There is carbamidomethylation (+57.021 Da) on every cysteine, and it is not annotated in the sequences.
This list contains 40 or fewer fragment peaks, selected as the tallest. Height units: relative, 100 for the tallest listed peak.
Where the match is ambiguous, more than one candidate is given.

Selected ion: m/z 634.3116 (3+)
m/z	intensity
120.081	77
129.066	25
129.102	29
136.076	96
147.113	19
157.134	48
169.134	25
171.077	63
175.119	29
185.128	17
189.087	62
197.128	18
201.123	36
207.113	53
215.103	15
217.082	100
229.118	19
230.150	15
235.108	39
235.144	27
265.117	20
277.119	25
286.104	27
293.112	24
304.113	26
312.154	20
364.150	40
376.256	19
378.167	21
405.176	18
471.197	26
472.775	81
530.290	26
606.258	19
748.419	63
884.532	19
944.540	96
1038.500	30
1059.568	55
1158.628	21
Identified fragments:
m/z 147.113: y1 +K
m/z 376.256: y3 +TK
m/z 748.419: y7
m/z 944.540: y9 +PV
m/z 472.775: y9^2+
m/z 1059.568: y10 +D
m/z 530.290: y10^2+
m/z 1158.628: y11 +V
m/z 217.082: b2 +TD
m/z 304.113: b3 +S
m/z 129.102: y1-H2O
m/z 286.104: b3-H2O
m/z 189.087: a2
m/z 169.134: PV-CO internal
m/z 197.128: PV internal
m/z 201.123: TV internal
m/z 207.113: SF-CO internal
m/z 215.103: VD internal
m/z 230.150: TK internal
m/z 235.108: SF internal
m/z 265.117: EY-CO internal
m/z 277.119: FE internal
m/z 293.112: EY internal
m/z 312.154: VDP internal
m/z 364.150: SFE internal
m/z 378.167: YVD internal
m/z 120.081: imm(F)
m/z 136.076: imm(Y)
Leading candidate: TDSFEYVDPVDGTVTKK
Est. probability: 99%
Other contenders: none found
Mods: none
Molecular formula: C84H129N19O31
Explained intensity: 77%
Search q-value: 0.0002
Protein: PGM5 protein (PGM5, A6QNJ7)
Residues: 476-492
Protein's organism: Bos taurus
Measured neutral mass: 1899.913 Da

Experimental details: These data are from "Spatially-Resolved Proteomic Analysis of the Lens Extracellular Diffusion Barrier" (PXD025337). The sample was obtained from Bos taurus. Sample conditions: material: lens cortex (laser capture microdissected). Protease for the digest: trypsin. Fragmentation: HCD; instrument: Q Exactive Plus.